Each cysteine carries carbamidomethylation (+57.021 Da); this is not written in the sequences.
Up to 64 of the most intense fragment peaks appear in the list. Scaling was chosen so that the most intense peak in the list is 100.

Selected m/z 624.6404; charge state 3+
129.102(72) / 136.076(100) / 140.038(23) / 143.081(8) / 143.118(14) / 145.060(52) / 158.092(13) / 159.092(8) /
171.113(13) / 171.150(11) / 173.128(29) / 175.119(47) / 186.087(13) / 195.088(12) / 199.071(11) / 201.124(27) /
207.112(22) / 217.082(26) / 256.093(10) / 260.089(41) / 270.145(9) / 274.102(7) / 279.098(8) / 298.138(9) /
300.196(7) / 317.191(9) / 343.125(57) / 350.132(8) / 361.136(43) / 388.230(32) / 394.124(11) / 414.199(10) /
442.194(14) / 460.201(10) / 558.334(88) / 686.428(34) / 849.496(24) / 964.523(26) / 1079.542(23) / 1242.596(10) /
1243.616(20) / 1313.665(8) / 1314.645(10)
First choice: SGDTVVAYDDYKGIAAAR (very strong)
Formula: C81H126N22O29
Intensity explained: 78%
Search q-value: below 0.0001
Measured neutral mass: 1870.899 Da
Residues whose order the peaks leave open: S1-G2, G13-I14
What each peak is: 136.076 = immonium Y; 143.081 = int. AA; 143.118 = int. VA-CO; 145.060 = b2; 158.092 = y1-NH3; 171.113 = int. VA; 173.128 = int. TV-CO; 175.119 = y1; 199.071 = int. DT-H2O; 201.124 = int. TV; 217.082 = int. DT; 256.093 = int. GDT-H2O; 260.089 = b3; 274.102 = int. GDT; 279.098 = int. YD; 317.191 = y3; 343.125 = b4-H2O; 350.132 = int. AYD; 361.136 = b4; 388.230 = y4; 394.124 = int. YDD; 442.194 = b5-H2O; 460.201 = b5; 558.334 = y6; 686.428 = y7; 849.496 = y8; 964.523 = y9; 1079.542 = y10; 1242.596 = y11; 1313.665 = y12

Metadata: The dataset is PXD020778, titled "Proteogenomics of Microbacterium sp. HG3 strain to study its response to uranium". Sample from Microbacterium sp. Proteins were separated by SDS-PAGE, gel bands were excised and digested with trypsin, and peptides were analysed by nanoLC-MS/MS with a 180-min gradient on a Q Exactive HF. Recorded for this sample: strain: HG3. Protease for the digest: trypsin. Instrument used: Q Exactive HF.